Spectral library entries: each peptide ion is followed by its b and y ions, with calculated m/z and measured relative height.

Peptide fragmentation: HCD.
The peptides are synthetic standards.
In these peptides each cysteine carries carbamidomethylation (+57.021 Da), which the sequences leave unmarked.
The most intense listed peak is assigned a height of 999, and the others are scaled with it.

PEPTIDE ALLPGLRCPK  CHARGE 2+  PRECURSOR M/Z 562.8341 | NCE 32
414.231:999 y7²⁺
827.456:939 y7
185.128:420 b2
470.773:270 y8²⁺
730.403:80 y6
940.540:80 y8
298.213:60 b3
147.113:40 y1
244.166:30 y2
527.315:20 y9²⁺
560.297:20 y4
673.381:20 y5
404.196:10 y3
881.503:10 b8

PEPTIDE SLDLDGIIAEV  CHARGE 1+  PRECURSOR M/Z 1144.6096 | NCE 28
714.367:999 b7
601.283:649 b6
827.451:350 b8
544.261:260 b5
898.488:210 b9
429.234:200 b4
316.150:180 b3
1027.531:100 b10
201.123:90 b2
318.166:50 y3
431.250:50 y4
247.129:40 y2

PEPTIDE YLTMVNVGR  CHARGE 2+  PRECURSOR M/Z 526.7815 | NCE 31
776.408:999 y7
544.320:290 y5
675.361:280 y6
277.155:260 b2
175.119:200 y1
445.252:170 y4
378.202:110 b3
889.492:90 y8
232.140:40 y2
331.209:20 y3
338.184:20 y6²⁺

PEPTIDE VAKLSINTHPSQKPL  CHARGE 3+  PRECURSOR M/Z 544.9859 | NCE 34
229.155:999 y2
669.393:280 y6
611.333:240 y11²⁺
667.875:200 y12²⁺
412.292:160 b4
335.200:120 y6²⁺
171.113:110 b2
357.250:80 y3
731.922:70 y13²⁺
299.208:60 b3
511.275:50 y9²⁺
567.817:40 y10²⁺
572.340:40 y5
806.452:40 y7
1021.543:40 y9
403.730:30 y7²⁺
702.902:30 b13²⁺
767.441:30 y14²⁺
827.499:30 b8
907.500:30 y8
1221.659:30 y11
132.102:20 y1
482.782:20 b9²⁺
485.308:20 y4
499.324:20 b5
638.854:20 b12²⁺
964.557:20 b9
1134.627:10 y10